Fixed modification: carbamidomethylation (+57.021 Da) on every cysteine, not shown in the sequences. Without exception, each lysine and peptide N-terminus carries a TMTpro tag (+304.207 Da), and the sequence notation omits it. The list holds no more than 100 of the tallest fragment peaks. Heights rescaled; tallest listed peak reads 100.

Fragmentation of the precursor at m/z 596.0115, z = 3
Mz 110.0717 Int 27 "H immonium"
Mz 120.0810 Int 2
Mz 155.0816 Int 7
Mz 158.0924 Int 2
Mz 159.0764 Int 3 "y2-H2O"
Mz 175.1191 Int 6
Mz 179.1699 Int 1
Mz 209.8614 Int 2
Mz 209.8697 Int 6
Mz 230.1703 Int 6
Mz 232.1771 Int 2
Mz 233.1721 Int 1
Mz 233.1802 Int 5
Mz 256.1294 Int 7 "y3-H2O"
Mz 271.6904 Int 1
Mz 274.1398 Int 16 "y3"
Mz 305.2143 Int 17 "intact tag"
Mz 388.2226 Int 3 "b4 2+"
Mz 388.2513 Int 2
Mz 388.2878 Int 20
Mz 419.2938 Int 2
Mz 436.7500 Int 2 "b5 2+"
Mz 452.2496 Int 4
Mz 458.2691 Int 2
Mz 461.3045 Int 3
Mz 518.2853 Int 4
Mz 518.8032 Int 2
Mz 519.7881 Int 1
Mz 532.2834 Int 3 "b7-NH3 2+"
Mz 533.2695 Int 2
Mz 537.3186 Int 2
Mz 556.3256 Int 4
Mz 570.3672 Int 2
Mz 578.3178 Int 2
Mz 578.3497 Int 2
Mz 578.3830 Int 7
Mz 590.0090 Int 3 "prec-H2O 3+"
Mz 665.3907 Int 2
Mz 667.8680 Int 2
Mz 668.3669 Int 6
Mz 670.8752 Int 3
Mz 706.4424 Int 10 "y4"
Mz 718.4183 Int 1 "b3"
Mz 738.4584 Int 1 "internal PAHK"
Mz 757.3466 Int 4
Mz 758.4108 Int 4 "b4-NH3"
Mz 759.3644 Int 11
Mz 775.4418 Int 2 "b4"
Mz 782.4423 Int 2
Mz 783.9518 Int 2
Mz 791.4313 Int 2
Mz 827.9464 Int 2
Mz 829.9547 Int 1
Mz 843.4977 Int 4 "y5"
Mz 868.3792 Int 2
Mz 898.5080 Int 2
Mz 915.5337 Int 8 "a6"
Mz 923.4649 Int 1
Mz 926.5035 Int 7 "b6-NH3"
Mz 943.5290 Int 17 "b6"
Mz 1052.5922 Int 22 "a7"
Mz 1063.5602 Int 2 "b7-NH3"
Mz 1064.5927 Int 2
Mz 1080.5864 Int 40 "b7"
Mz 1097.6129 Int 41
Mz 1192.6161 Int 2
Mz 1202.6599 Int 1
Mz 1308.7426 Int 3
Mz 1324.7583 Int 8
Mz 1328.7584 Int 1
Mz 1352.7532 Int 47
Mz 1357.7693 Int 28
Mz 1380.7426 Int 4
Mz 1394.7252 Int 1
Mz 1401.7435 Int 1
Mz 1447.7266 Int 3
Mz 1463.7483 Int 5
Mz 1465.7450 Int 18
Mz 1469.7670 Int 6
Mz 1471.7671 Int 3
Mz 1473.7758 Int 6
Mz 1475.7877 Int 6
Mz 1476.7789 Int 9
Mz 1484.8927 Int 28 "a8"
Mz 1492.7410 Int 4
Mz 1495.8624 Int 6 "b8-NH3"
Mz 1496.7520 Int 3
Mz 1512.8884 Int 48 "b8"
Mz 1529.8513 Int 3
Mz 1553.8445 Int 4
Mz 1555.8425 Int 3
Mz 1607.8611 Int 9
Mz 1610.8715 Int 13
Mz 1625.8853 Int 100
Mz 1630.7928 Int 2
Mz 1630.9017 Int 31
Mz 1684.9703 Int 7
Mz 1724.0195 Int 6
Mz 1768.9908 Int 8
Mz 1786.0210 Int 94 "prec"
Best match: REQGPAHKPGT
Match confidence: 0.99
Other possibilities: none
PTMs: only the fixed ones; Formula: C65[13C]14H130N20[15N]4O22; Precursor mass error: -0.9 ppm; Matched intensity: 41%; Bonds covered: 6 of 10; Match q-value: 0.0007; Source protein: Mitochondrial import inner membrane translocase subunit TIM16 (PAM16, A0A9F3QU27); Residues: 68-78; Protein's organism: Python bivittatus; Neutral mass: 1785.013 Da; Order not fixed by the main ion series: R1-Q3, P9-T11

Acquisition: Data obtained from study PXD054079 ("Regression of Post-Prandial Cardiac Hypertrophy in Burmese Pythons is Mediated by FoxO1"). The sample is from Python bivittatus. Experimental condition: material: heart ventricle tissue; mixed: pooled feeding timepoints (TMT multiplex). The enzyme used for digestion was trypsin. Instrument for these spectra: Q Exactive HF-X. Fragment peaks have been charge-reduced to 1+ wherever their charge could be determined.